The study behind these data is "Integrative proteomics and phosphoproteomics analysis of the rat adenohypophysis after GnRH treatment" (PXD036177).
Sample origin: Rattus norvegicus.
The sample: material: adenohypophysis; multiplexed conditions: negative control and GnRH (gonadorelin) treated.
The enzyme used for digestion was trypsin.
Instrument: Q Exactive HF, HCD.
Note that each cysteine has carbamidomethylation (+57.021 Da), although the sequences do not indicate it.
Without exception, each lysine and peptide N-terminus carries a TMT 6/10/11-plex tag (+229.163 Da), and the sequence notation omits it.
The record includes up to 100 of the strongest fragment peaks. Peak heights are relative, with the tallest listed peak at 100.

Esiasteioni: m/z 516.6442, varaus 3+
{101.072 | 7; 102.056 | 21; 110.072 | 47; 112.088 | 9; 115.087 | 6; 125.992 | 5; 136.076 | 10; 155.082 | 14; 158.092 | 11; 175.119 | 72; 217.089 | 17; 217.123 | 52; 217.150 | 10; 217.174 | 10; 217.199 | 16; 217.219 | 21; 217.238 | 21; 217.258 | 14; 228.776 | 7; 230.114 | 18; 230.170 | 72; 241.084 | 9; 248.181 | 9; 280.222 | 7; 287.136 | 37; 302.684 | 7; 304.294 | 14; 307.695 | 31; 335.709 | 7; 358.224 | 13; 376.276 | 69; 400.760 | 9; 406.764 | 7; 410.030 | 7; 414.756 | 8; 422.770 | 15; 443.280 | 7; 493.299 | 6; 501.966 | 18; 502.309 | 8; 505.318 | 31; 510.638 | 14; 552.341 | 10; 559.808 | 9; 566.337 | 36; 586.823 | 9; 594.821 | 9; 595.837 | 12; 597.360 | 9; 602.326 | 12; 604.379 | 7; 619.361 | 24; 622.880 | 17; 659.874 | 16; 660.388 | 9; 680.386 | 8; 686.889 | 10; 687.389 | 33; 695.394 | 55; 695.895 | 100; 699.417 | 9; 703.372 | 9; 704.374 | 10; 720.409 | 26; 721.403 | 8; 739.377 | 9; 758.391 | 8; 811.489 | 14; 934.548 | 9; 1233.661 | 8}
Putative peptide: LRDTLTNEK (prob. 99%)
Modifications: only the fixed ones; Molecular formula: C61[13C]8H120N16[15N]2O21; Calculated monoisotopic mass: 1546.9085 Da; Precursor error: +1.5 ppm; Order taken from the database: L1-D3, T4-L5
Fragment assignments: 376.28: y1, 505.32: y2, 619.36: y3, 720.41: y4, 934.55: y6, 307.70: b3^2+, 586.82: b8^2+, 594.82: y8-NH3^2+, 597.36: b3-NH3, 811.49: b5-NH3, 510.64: precursor-H2O^3+, 102.06: imm E, 112.09: imm R-NH3, 230.17: cleaved tag